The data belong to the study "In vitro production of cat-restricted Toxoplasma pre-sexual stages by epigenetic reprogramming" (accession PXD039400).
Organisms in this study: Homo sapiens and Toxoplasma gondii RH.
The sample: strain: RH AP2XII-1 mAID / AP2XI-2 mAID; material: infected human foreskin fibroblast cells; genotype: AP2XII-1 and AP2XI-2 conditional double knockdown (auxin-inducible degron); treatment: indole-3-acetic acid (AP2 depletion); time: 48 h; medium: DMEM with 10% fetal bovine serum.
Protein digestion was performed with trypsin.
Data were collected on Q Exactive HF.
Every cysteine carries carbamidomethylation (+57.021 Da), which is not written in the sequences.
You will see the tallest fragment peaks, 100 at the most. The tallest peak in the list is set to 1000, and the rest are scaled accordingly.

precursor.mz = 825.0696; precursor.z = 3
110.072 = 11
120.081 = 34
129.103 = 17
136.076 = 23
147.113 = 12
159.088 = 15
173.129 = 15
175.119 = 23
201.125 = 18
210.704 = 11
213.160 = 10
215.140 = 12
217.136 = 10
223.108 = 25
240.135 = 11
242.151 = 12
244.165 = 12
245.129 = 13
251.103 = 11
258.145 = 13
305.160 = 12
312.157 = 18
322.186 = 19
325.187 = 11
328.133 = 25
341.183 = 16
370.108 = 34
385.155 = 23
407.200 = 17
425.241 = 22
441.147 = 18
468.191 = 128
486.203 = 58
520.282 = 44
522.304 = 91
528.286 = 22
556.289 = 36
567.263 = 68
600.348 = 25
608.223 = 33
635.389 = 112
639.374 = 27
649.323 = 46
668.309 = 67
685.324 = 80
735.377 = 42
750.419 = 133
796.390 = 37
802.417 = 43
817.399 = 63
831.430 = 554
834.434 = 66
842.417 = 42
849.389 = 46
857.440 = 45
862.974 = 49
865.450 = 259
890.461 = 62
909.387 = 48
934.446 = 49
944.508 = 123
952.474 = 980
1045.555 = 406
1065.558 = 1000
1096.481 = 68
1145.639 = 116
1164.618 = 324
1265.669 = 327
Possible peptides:
#1 SYQNDNSTGQLTVLSDDLSIFR, confident, 99%
Mods: none
Molecular formula: C105H165N29O40
Monoisotopic mass: 2472.1769 Da
Mass error: +4.1 ppm
Share of listed intensity explained: 56%
Bond coverage: 12 of 21
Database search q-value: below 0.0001
Taxon: Toxoplasma gondii
Residues the ladder does not order: S1-Y2, Q3-D5, N6-L11, S19-I20
Peak assignments: 175.119 [y1], 322.186 [y2], 522.304 [y4], 635.389 [y5], 750.419 [y6], 865.450 [y7], 952.474 [y8], 1065.558 [y9], 1164.618 [y10], 1265.669 [y11], 251.103 [b2], 608.223 [b5], 305.160 [y2-17], 934.446 [y8-18], 223.108 [a2], 173.129 [int(TV-28)], 201.125 [int(TV)], 213.160 [int(VL)], 215.140 [int(LT)], 242.151 [int(QL)], 120.081 [imm. F], 136.076 [imm. Y]
Probably mixed in: CAIGTVTLPVDLMEK (2+, m/z 823.93): 147.113 [y1], 407.200 [y3], 520.282 [y4], 831.430 [y7], 944.508 [y8], 1045.555 [y9]